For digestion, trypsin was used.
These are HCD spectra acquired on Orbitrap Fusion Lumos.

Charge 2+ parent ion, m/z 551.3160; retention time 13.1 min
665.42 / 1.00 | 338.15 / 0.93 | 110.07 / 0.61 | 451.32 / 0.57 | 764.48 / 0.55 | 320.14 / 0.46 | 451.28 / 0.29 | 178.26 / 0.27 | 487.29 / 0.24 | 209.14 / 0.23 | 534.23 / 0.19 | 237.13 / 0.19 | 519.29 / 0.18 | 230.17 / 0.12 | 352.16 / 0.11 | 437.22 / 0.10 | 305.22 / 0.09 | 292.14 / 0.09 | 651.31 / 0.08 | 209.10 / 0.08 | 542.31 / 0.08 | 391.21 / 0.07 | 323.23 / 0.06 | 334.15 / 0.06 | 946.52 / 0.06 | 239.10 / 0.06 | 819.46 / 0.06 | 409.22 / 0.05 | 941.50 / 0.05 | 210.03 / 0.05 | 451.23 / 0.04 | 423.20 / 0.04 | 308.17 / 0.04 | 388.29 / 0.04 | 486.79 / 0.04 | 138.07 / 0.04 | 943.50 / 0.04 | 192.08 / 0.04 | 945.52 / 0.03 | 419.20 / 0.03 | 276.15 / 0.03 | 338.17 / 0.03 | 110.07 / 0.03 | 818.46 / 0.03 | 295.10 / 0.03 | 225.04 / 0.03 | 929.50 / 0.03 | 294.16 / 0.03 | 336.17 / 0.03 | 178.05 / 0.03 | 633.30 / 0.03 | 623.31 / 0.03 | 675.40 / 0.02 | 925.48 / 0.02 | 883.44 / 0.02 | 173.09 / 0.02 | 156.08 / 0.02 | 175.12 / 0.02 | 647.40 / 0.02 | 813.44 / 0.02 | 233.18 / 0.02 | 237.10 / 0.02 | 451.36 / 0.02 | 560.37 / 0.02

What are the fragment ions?
451.32	y1
665.42	y3
764.48	y4
451.28	y5++
486.79	y6++
338.15	b3
437.22	b4
651.31	b6
320.14	b3-H2O
419.20	b4-H2O
534.23	b5-H2O
633.30	b6-H2O
173.09	a2
409.22	a4
623.31	a6
542.31	prec-H2O++
209.10	internal AH
209.14	internal HV-CO
237.13	internal HV
308.17	internal AHV
352.16	internal HVD
423.20	internal AHVD
451.23	internal HVDV
110.07	H immonium
305.22	cleaved tag

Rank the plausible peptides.
EAHVDVK(+304.21)
Match confidence: firm
Also possible: none

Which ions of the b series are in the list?
b3, b4 and b6.

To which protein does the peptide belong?
Succinate--CoA ligase [ADP-forming] subunit beta, mitochondrial (Sucla2, Q9Z2I9), residues 452 to 458 (shared; other genes: 2).